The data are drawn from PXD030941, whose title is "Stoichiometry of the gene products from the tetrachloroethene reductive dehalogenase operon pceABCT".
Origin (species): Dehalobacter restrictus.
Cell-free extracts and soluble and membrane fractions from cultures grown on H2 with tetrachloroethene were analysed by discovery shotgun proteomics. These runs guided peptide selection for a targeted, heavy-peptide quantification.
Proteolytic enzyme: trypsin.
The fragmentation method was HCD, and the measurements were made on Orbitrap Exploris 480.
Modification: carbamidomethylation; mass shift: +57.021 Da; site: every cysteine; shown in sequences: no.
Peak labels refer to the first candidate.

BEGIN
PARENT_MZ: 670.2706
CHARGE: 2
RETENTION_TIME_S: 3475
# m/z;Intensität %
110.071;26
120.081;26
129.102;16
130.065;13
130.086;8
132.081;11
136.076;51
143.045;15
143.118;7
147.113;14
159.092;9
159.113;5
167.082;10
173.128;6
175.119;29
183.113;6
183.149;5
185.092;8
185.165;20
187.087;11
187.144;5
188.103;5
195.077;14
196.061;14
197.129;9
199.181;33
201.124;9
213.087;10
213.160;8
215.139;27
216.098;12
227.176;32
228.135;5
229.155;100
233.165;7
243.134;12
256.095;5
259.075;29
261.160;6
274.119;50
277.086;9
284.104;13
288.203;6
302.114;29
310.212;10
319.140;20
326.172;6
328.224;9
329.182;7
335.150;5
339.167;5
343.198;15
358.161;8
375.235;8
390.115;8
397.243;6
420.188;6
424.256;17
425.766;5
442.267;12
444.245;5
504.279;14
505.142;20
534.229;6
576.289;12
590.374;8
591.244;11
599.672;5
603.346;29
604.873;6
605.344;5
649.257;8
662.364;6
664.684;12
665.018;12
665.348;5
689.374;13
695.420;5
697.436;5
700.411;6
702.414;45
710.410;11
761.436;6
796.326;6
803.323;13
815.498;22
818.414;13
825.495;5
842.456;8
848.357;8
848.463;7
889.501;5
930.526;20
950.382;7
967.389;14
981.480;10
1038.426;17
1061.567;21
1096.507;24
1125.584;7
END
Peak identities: 319.140 = y2, 420.188 = y3, 534.229 = y4, 649.257 = y5, 796.326 = y6, 967.389 = y8, 1038.426 = y9, 302.114 = b2, 284.104 = b2-H2O, 274.119 = a2, 110.071 = imm(H), 120.081 = imm(F), 136.076 = imm(Y), 159.092 = imm(W)
Match: DWAGNFDNTHY
Estimated probability: 0.95
PTMs: none
Calculated mass: 1338.5265 Da
Cleavages seen: 7 of 10
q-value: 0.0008
Protein match: Tryptophan synthase beta chain (trpB, A0A857DIZ4)
Residues: 183-193
Organism: Dehalobacter restrictus
Peptide ends: one end was not made by the enzyme
Residues the ladder does not order: D1-W2, G4-N5, H10-Y11